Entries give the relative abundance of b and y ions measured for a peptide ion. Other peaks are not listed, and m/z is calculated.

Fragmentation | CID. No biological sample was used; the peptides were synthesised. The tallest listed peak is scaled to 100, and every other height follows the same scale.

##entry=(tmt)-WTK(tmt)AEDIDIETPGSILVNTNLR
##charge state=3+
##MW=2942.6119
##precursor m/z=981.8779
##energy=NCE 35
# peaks
402.2459:1 = y3+
416.2495:1 = b1+
437.7812:2 = b3++
473.2997:2 = b4++
503.2936:2 = y4+
515.3062:1 = y9++
537.8210:7 = b5++
592.3433:10 = y11++
595.3345:63 = b6++
617.3365:10 = y5+
642.8671:3 = y12++
651.8765:8 = b7++
709.3900:100 = b8++
716.4050:13 = y6+
763.9305:1 = y14++
765.9321:35 = b9++
821.4440:3 = y15++
829.4890:23 = y7+
830.4534:47 = b10++
874.5551:3 = b3+
877.9860:2 = y16++
880.9772:58 = b11++
929.5035:3 = b12++
935.4995:4 = y17++
942.5731:9 = y8+
945.5922:24 = b4+
958.0143:8 = b13++
1001.5303:6 = b14++
1029.6051:6 = y9+
1035.5393:1 = y19++
1058.0724:8 = b15++
1074.6348:2 = b5+
1086.6266:9 = y10+
1114.6144:10 = b16++
1164.1486:5 = b17++
1183.6793:81 = y11+
1189.6617:3 = b6+
1214.1682:3 = y20++
1264.6921:4 = y21++
1271.6938:1 = b19++
1284.7271:25 = y12+
1302.7458:2 = b7+
1328.7153:3 = b20++
1385.2573:4 = b21++
1413.7697:14 = y13+
1417.7727:4 = b8+
1526.8536:19 = y14+
1530.8568:3 = b9+
1641.8806:5 = y15+
1659.8994:4 = b10+
1754.9647:11 = y16+
1760.9471:7 = b11+
1869.9916:2 = y17+

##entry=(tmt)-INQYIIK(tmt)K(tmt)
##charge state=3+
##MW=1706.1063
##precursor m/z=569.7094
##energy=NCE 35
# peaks
188.6415:3 = y1++
343.2543:15 = b1+
367.2704:9 = y2++
376.2757:25 = y1+
423.8125:19 = y3++
457.2972:10 = b2+
480.3545:13 = y4++
561.8862:18 = y5++
585.3558:13 = b3+
625.9155:14 = y6++
666.4262:35 = b7++
682.9370:100 = y7++
733.5336:13 = y2+
748.4191:14 = b4+
846.6177:12 = y3+
861.5032:11 = b5+
959.7018:5 = y4+
974.5872:6 = b6+
1122.7651:2 = y5+

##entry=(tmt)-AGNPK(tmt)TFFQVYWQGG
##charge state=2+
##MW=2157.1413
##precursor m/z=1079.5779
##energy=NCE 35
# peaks
472.2717:6 = b3+
569.3245:2 = b4+
610.2620:2 = y5+
661.3871:11 = b8++
725.4164:45 = b9++
774.9506:64 = b10++
843.9457:2 = y12++
856.4822:100 = b11++
926.5824:6 = b5+
929.4779:2 = y14++
949.5219:47 = b12++
984.4574:4 = y8+
1013.5512:47 = b13++
1027.6300:11 = b6+
1042.0619:30 = b14++
1174.6985:2 = b7+
1321.7668:8 = b8+
1449.8254:8 = b9+
1548.8939:8 = b10+
1686.8842:2 = y12+
1711.9572:8 = b11+

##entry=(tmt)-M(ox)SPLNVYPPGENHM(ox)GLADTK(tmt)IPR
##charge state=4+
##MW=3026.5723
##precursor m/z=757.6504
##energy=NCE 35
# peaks
422.2843:3 = y5++
464.2376:1 = b2+
660.0175:100 = y16+++
674.3745:2 = b4+
714.3719:12 = y17+++
742.5137:5 = y4+
788.4174:8 = b5+
887.4858:13 = b6+
892.4697:2 = y14++
940.9962:10 = y15++
958.5883:1 = y6+
989.5225:43 = y16++
1050.5492:20 = b7+
1071.0542:7 = y17++
1093.0164:1 = b18++

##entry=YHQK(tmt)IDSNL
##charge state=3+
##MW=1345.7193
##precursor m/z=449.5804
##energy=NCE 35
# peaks
132.1019:1 = y1+
246.1448:2 = y2+
301.1295:3 = b2+
333.1768:3 = y3+
393.7266:8 = b4++
429.1881:25 = b3+
507.7821:16 = b6++
551.2982:12 = b7++
608.3196:100 = b8++

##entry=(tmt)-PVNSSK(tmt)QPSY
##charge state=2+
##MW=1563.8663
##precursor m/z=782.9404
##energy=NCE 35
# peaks
269.1132:3 = y2+
366.1660:6 = y3+
469.7609:1 = y6++
494.2245:2 = y4+
513.2769:8 = y7++
536.3318:32 = b6++
540.3343:1 = b3+
600.3611:100 = b7++
619.8326:1 = y9++
627.3663:12 = b4+
648.8875:7 = b8++
692.4034:40 = b9++
714.3984:5 = b5+
851.4824:7 = y5+
938.5145:13 = y6+
1025.5465:2 = y7+
1071.6562:8 = b6+
1139.5895:2 = y8+
1199.7148:16 = b7+

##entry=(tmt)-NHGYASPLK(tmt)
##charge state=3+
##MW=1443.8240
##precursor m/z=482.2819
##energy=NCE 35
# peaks
241.1397:3 = b2++
245.1835:1 = y2++
269.6504:12 = b3++
293.7099:76 = y3++
337.2259:29 = y4++
344.2131:2 = b1+
351.1821:53 = b4++
372.7445:3 = y5++
376.2757:29 = y1+
386.7006:79 = b5++
430.2166:80 = b6++
454.2762:3 = y6++
489.3598:17 = y2+
535.2850:8 = b8++
538.2935:9 = b3+
551.3163:2 = y8++
586.4125:100 = y3+
673.4446:28 = y4+
701.3568:6 = b4+
744.4817:15 = y5+
772.3940:11 = b5+
859.4260:16 = b6+

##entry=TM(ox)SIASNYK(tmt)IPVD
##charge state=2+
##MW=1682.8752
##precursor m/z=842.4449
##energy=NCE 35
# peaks
330.1660:41 = y3+
336.1224:1 = b3+
443.2500:10 = y4+
449.2065:3 = b4+
582.8267:2 = y8++
607.2756:1 = b6+
618.3453:3 = y9++
621.3235:8 = b9++
677.8655:23 = b10++
718.4033:10 = y11++
721.3185:5 = b7+
726.3919:17 = b11++
775.9261:100 = b12++
791.9210:11 = y12++
800.5079:24 = y5+
884.3818:6 = b8+
963.5712:9 = y6+
1077.6141:7 = y7+
1164.6462:12 = y8+
1235.6833:13 = y9+
1241.6398:15 = b9+
1348.7673:1 = y10+
1354.7238:98 = b10+
1435.7994:2 = y11+

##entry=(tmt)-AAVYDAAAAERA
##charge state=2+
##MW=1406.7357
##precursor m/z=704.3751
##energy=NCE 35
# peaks
246.1561:7 = y2+
301.2073:16 = b1+
372.2444:25 = b2+
375.1987:3 = y3+
446.2358:15 = y4+
471.3128:25 = b3+
517.2729:6 = y5+
518.7565:4 = y10++
554.2751:3 = y11++
588.3100:9 = y6+
634.3762:13 = b4+
659.3471:100 = y7+
749.4031:84 = b5+
774.3741:6 = y8+
820.4402:7 = b6+
891.4774:9 = b7+
937.4374:13 = y9+
962.5145:9 = b8+
1033.5516:3 = b9+
1036.5059:6 = y10+
1107.5430:7 = y11+
1162.5941:3 = b10+

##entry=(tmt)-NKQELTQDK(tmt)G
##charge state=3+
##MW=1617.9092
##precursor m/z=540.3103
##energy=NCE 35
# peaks
300.6870:12 = b3++
338.6950:12 = y4++
365.2083:34 = b4++
389.2188:29 = y5++
421.7503:73 = b5++
433.2972:44 = y2+
445.7609:24 = y6++
472.3081:100 = b2+
510.2822:32 = y7++
548.3242:56 = y3+
574.3115:7 = y8++
593.8169:39 = b8++
600.3667:12 = b3+
676.3827:39 = y4+
729.4092:20 = b4+
777.4304:34 = y5+
842.4933:27 = b5+
890.5145:12 = y6+
943.5410:7 = b6+

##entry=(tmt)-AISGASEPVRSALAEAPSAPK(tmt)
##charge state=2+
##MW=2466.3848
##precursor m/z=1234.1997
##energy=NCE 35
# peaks
376.2757:5 = y1+
414.2914:7 = b2+
473.3285:68 = y2+
501.3234:3 = b3+
544.3656:10 = y3+
558.3448:4 = b4+
629.3820:3 = b5+
631.3976:6 = y4+
716.4140:6 = b6+
728.4504:54 = y5+
734.9197:2 = b13++
770.4382:3 = b14++
799.4875:50 = y6+
811.9750:23 = y14++
834.9595:8 = b15++
845.4566:21 = b7+
870.4781:16 = b16++
876.4963:5 = y15++
919.0045:6 = b17++
920.0123:2 = y16++
928.5301:12 = y7+
955.5309:5 = y17++
962.5205:12 = b18++
984.0416:13 = y18++
998.0391:23 = b19++
999.5672:15 = y8+
1027.5576:7 = y19++
1041.5778:8 = b9+
1046.5654:5 = b20++
1084.0996:7 = y20++
1112.6512:5 = y9+
1183.6884:11 = y10+
1197.6790:11 = b10+
1270.7205:10 = y11+
1284.7109:2 = b11+
1355.7480:8 = b12+
1426.8215:5 = y12+
1468.8322:20 = b13+
1539.8693:15 = b14+
1622.9427:31 = y14+
1668.9119:100 = b15+
1739.9490:68 = b16+
1751.9854:4 = y15+
1837.0017:3 = b17+
1839.0173:8 = y16+
1910.0544:2 = y17+
1924.0337:13 = b18+
1967.0759:32 = y18+
1995.0708:77 = b19+